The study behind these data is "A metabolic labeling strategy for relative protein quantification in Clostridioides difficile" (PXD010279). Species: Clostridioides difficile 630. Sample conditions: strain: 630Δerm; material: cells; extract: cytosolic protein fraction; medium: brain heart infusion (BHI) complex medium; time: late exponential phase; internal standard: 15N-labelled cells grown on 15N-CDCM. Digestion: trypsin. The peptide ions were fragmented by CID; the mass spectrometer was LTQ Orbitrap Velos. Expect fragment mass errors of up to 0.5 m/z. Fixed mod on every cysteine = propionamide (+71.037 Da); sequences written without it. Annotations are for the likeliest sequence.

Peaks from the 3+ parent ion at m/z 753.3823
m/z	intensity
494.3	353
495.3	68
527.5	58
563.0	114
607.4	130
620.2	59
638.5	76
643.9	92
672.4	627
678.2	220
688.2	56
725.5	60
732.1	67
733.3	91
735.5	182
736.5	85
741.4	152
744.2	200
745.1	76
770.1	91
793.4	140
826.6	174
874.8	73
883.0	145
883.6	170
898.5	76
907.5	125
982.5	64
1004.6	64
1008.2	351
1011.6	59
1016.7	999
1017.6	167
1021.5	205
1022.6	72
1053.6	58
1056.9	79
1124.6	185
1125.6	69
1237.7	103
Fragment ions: 494.3 = y4, 495.3 = y4 M+1, 527.5 = b10^2+, 563.0 = b11^2+, 607.4 = y5, 638.5 = b6, 725.5 = b7, 733.3 = b14^2+, 793.4 = y7, 826.6 = b16^2+, 883.0 = b17^2+, 907.5 = y8, 982.5 = b9, 1016.7 = y19^2+, 1021.5 = y9, 1022.6 = y9 M+1, 1053.6 = b10, 1124.6 = b11, 1125.6 = b11 M+1, 1237.7 = b12
First choice: IIPNEASQEAALNNGEISLM(+15.99)K (99%)
Modifications: oxidation on M20 | Chemical formula: C95H160N26O35S | Calculated mass: 2257.1260 Da | Error: -0.4 ppm | Share of listed intensity explained: 53% | Bond coverage: 11 of 20 | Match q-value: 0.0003